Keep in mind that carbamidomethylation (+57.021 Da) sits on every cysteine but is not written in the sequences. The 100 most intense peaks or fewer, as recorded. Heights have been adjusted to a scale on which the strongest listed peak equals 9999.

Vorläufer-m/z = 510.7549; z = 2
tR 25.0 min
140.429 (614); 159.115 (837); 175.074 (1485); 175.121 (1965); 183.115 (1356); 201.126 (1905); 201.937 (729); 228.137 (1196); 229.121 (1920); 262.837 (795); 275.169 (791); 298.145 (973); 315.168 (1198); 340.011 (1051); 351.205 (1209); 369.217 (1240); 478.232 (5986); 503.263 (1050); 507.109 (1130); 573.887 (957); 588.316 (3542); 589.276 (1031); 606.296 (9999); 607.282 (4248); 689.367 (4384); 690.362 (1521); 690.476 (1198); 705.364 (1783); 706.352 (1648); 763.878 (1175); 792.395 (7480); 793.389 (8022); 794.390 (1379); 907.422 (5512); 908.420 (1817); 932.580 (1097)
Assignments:
- 175.074: internal SS
- 175.121: y1
- 201.126: a2
- 228.137: internal VQ
- 229.121: b2
- 298.145: b3-H2O
- 315.168: internal SVQ
- 478.232: y4
- 606.296: y5
- 705.364: y6
- 792.395: y7
- 907.422: y8
- 908.420: y8 isotope
Best match: LN(+0.98)SVQSSER - 95%
Share of listed intensity explained: 51%; Bond coverage: 6 of 8; Protein: Fatty acid synthase (FASN, P49327); Organism: Homo sapiens; Precursor neutral mass: 1019.495 Da; Order not shown by the fragments: S6-E8

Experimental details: The biological source of the sample is Homo sapiens. Digested with trypsin. Fragmentation technique: HCD.